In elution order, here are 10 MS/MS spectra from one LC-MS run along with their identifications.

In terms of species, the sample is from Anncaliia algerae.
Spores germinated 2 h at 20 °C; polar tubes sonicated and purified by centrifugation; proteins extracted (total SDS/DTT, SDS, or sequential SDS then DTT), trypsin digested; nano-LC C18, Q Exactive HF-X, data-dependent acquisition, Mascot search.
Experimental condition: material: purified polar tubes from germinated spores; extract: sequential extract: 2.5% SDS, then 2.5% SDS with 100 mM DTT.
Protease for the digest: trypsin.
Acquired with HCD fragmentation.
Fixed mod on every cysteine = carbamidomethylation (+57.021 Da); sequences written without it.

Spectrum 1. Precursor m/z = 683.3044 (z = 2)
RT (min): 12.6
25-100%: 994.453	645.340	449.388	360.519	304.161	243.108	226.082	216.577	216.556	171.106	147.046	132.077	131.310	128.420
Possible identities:
- NQESFDQNVER 0.90
Modified residues: none
Formula: C55H84N18O23
Monoisotopic mass: 1364.5957 Da
Mass error: -1.0 ppm
Species: Anncaliia algerae
Explained peaks: y8 = 994.453, y2 = 304.161, b2 = 243.108, b2-NH3 = 226.082, y5 = 645.340

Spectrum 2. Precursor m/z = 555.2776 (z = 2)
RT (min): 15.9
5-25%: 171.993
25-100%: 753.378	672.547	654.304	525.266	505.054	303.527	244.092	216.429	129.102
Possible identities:
- AGDLVEYTNK 0.90
Modified residues: none
Formula: C48H76N12O18
Monoisotopic mass: 1108.5401 Da
Mass error: +0.5 ppm
Species: Anncaliia algerae
Explained peaks: b3 = 244.092, y1-H2O = 129.102, y6 = 753.378, y5 = 654.304, y4 = 525.266

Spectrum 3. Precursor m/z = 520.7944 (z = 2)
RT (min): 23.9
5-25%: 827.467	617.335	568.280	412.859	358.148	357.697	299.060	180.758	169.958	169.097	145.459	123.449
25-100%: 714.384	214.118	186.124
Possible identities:
- NVIPPEMLK 0.90
Modified residues: none
Formula: C47H81N11O13S
Monoisotopic mass: 1039.5736 Da
Mass error: +0.6 ppm
Species: Anncaliia algerae
Explained peaks: a2 = 186.124, y6 = 714.384, b2 = 214.118, y5 = 617.335, y7 = 827.467, internal PPEML = 568.280, y6++ = 357.697

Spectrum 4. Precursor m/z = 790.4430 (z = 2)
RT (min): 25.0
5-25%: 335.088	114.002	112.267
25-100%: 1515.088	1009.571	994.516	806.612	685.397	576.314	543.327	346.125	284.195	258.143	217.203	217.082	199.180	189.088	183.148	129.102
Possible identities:
- IIGATDPINAAPGTIR 0.90
Modified residues: none
Formula: C69H118N20O22
Monoisotopic mass: 1578.8730 Da
Mass error: -1.0 ppm
Species: Anncaliia algerae
Explained peaks: y10 = 1009.571, y5 = 543.327, a2 = 199.180, y7 = 685.397, b3 = 284.195

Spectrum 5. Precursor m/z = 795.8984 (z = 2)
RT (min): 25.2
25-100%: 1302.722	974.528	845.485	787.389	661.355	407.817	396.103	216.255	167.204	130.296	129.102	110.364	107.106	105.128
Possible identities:
- QCASGLEAINTIASR 0.90
Modified residues: only the fixed ones
Formula: C64H111N21O24S
Monoisotopic mass: 1589.7832 Da
Mass error: -0.6 ppm
Species: Anncaliia algerae
Explained peaks: y9 = 974.528, y6 = 661.355, y13 = 1302.722, y8 = 845.485, precursor-NH3++ = 787.389

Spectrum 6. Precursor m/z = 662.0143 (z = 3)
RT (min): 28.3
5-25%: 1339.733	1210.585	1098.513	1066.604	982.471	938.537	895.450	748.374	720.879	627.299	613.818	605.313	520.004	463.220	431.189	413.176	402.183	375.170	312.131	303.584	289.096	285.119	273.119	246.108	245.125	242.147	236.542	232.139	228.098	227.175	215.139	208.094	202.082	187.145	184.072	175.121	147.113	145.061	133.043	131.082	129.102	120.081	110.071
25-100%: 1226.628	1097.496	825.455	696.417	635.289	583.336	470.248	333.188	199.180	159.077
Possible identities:
- TGSGGAITICQLELLHTGR 0.99
Modified residues: only the fixed ones
Formula: C83H142N26O28S
Monoisotopic mass: 1983.0208 Da
Mass error: +0.2 ppm
Species: Anncaliia algerae
Explained peaks: y4 = 470.248, b2 = 159.077, y7 = 825.455, y5 = 583.336, y10 = 1226.628, y3 = 333.188, y6 = 696.417, y8 = 938.537, y10++ = 613.818, internal SGGA = 273.119, a2 = 131.082, internal CQ = 289.096, internal IT-CO = 187.145, b6-H2O = 413.176, y12++ = 720.879, internal GSG = 202.082, y2 = 232.139, internal IT = 215.139, internal GSG-H2O = 184.072, b3 = 246.108, b4-H2O = 285.119, y9 = 1066.604, b8-H2O = 627.299, internal ICQ = 402.183, b3-H2O = 228.098, imm. H = 110.071, imm. C(cam) = 133.043, b6 = 431.189, y11 = 1339.733, y1 = 175.121, y10-NH3++ = 605.313, internal TIC = 375.170, internal GS = 145.061
Probably co-isolated: IIDSFLTEEEK (2+, m/z 662.33): y1 = 147.113, b2 = 227.175, y5 = 635.289, y6 = 748.374, y8 = 982.471, y9 = 1097.496, y10 = 1210.585

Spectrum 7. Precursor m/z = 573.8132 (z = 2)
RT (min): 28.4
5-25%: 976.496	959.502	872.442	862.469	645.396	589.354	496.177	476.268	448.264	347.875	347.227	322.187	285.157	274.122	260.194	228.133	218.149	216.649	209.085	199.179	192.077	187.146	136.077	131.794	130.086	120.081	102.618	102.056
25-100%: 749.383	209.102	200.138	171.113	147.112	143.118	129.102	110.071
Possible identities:
- GLNLCLESLK 0.99
Modified residues: only the fixed ones
Formula: C49H87N13O16S
Monoisotopic mass: 1145.6114 Da
Mass error: +0.4 ppm
Species: Anncaliia algerae
Explained peaks: a2 = 143.118, internal LN-CO = 200.138, b2 = 171.113, y6 = 749.383, y1 = 147.112, y1-H2O = 129.102, y5 = 589.354, y4 = 476.268, b3 = 285.157, y7 = 862.469, y8 = 976.496, y3 = 347.227, y1-NH3 = 130.086, y2 = 260.194, internal LN = 228.133, internal LC = 274.122, imm. E = 102.056

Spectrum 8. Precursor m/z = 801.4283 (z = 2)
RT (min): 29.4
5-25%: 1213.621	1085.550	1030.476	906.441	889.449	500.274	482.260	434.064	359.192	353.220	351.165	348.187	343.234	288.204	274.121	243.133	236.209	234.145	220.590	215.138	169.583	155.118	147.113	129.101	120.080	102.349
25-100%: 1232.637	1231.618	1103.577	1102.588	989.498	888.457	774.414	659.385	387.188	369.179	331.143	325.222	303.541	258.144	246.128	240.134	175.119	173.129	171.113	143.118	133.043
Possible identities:
- IGSIELTNDGNSILR 0.99
Modified residues: none
Formula: C67H116N20O25
Monoisotopic mass: 1600.8420 Da
Mass error: -0.0 ppm
Species: Anncaliia algerae
Explained peaks: y9 = 989.498, y6 = 659.385, y10 = 1102.588, b3-H2O = 240.134, y8 = 888.457, y11 = 1231.618, y1 = 175.119, b3 = 258.144, internal GSIE = 387.188, b2 = 171.113, a2 = 143.118, y7 = 774.414, b4-H2O = 353.220, internal IE = 243.133, y10-NH3 = 1085.550, y2 = 288.204, b5-H2O = 482.260, b5 = 500.274, internal LT = 215.138, y11-H2O = 1213.621

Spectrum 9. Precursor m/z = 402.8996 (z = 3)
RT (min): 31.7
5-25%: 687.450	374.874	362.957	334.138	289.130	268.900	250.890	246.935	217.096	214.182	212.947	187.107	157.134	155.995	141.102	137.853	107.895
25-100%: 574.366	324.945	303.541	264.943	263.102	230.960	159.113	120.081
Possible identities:
- SVFDALSALKR 0.90
Modified residues: none
Formula: C54H91N15O16
Monoisotopic mass: 1205.6768 Da
Mass error: +0.1 ppm
Species: Anncaliia algerae
Explained peaks: a2 = 159.113, imm. F = 120.081, y5 = 574.366, b2 = 187.107, internal FDA = 334.138, y6 = 687.450

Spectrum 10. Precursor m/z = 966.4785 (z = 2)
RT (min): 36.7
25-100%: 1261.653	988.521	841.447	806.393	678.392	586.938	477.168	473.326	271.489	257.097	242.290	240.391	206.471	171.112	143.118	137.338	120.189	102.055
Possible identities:
- AVEENQSSVFYYLINR 0.90
Modified residues: none
Formula: C87H130N22O28
Monoisotopic mass: 1930.9425 Da
Mass error: -0.0 ppm
Species: Anncaliia algerae
Explained peaks: y7 = 988.521, b2 = 171.112, y10 = 1261.653, y6 = 841.447, y5 = 678.392, a2 = 143.118, imm. E = 102.055